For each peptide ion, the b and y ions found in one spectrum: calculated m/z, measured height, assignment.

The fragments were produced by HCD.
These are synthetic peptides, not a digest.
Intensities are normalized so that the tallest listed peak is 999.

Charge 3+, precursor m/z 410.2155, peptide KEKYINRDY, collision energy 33
182.081;180 <y1> | 258.145;90 <b2> | 297.108;30 <y2> | 386.240;30 <b3> | 422.203;20 <y6++> |
453.209;200 <y3> | 486.251;60 <y7++> | 549.303;40 <b4> | 550.772;40 <y8++> | 567.252;999 <y4> |
680.336;529 <y5> | 843.400;460 <y6>

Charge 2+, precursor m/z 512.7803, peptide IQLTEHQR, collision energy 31
175.119;90 <y1> | 242.150;440 <b2> | 303.178;80 <y2> | 335.667;20 <y5++> | 355.234;20 <b3> |
392.209;90 <y6++> | 440.236;160 <y3> | 456.238;90 <y7++> | 569.279;130 <y4> | 670.327;450 <y5> |
722.383;40 <b6> | 783.411;999 <y6> | 911.469;120 <y7>

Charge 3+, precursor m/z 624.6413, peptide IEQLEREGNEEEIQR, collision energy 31
175.119;180 <y1> | 243.134;220 <b2> | 273.156;40 <y4++> | 303.178;50 <y2> | 371.193;80 <b3> |
416.262;70 <y3> | 545.304;130 <y4> | 552.252;30 <y9++> | 630.302;120 <y10++> | 674.347;140 <y5> |
694.824;240 <y11++> | 751.366;539 <y12++> | 785.373;40 <b13++> | 803.389;50 <y6> | 815.395;999 <y13++> |
849.402;30 <b14++> | 879.916;669 <y14++> | 898.463;30 <b7> | 974.454;50 <y8> | 1103.496;50 <y9>

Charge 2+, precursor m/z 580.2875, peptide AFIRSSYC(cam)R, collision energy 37
175.119;999 <y1> | 219.113;629 <b2> | 293.126;20 <y4++> | 332.197;50 <b3> | 335.150;90 <y2> |
414.693;70 <y6++> | 471.235;110 <y7++> | 488.298;160 <b4> | 498.213;90 <y3> | 544.769;80 <y8++> |
585.245;280 <y4> | 662.362;210 <b6> | 672.277;919 <y5> | 825.425;370 <b7> | 828.378;30 <y6> |
985.456;160 <b8>

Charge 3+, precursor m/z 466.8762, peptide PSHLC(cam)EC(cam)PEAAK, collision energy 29
147.113;270 <y1> | 185.092;50 <b2> | 218.150;120 <y2> | 258.145;240 <y5++> | 289.187;210 <y3> |
298.136;300 <b5++> | 322.151;220 <b3> | 362.658;190 <b6++> | 418.230;140 <y4> | 435.235;250 <b4> |
442.673;160 <b7++> | 482.697;30 <y8++> | 515.282;999 <y5> | 555.721;50 <b9++> | 595.266;120 <b5> |
651.284;60 <y11++> | 675.313;180 <y6> | 724.308;260 <b6> | 804.356;130 <y7> | 884.339;140 <b7> |
964.386;30 <y8> | 1077.470;50 <y9>

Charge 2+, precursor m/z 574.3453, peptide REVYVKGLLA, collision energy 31
203.139;410 <y2> | 286.151;50 <b2> | 316.223;20 <y3> | 373.245;20 <y4> | 385.219;140 <b3> |
388.227;40 <b6++> | 416.737;519 <b7++> | 473.279;779 <b8++> | 501.340;130 <y5> | 529.821;360 <b9++> |
548.283;290 <b4> | 600.408;20 <y6> | 647.351;999 <b5> | 775.446;589 <b6> | 832.468;190 <b7> |
945.552;230 <b8>

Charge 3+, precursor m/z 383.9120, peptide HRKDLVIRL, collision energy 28
132.102;86 <y1> | 147.587;52 <b2++> | 211.635;172 <b3++> | 269.148;999 <b4++> | 288.203;172 <y2> |
294.167;52 <b2> | 325.690;276 <b5++> | 375.224;276 <b6++> | 401.287;672 <y3> | 422.262;52 <b3> |
428.784;34 <y7++> | 431.767;52 <b7++> | 500.355;637 <y4> | 506.835;224 <y8++> | 537.289;172 <b4> |
613.440;500 <y5> | 650.373;86 <b5> | 728.466;86 <y6> | 856.561;17 <y7>